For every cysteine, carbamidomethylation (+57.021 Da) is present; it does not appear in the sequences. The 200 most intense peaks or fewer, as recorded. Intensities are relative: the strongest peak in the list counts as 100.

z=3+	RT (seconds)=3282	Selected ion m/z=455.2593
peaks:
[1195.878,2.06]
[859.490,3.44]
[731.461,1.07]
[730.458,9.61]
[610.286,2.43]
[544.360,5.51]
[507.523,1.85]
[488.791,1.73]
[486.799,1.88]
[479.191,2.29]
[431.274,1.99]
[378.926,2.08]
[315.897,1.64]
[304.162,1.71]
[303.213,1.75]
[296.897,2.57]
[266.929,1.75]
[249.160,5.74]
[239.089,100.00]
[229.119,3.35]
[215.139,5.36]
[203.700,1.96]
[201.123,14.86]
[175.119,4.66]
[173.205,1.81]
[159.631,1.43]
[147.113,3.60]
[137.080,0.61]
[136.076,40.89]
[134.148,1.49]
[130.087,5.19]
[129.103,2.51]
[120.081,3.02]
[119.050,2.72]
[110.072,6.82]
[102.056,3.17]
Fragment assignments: 175.12 y1 | 303.21 y2 | 431.27 y3 | 544.36 y4 | 730.46 y6 | 859.49 y7 | 486.80 y8++ | 249.16 a2 | 102.06 imm(E) | 136.08 imm(Y) | 137.08 imm(Y) 13C | 731.46 y6 13C
Possible sequences:
1. YLDLESVLQKR, probability 99%
Theoretical neutral mass: 1362.7507 Da | Error: +3.9 ppm | Intensity explained: 32% | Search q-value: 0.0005 | Protein: Chaperone protein ClpB (clpB, A0AA87TF51) | Residues: 563-573 | Precursor neutral mass: 1362.756 Da

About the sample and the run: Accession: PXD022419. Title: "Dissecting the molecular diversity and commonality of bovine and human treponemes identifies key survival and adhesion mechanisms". The sample: material: cell pellet. Peptides were generated by digestion with trypsin. MS instrument: Q Exactive.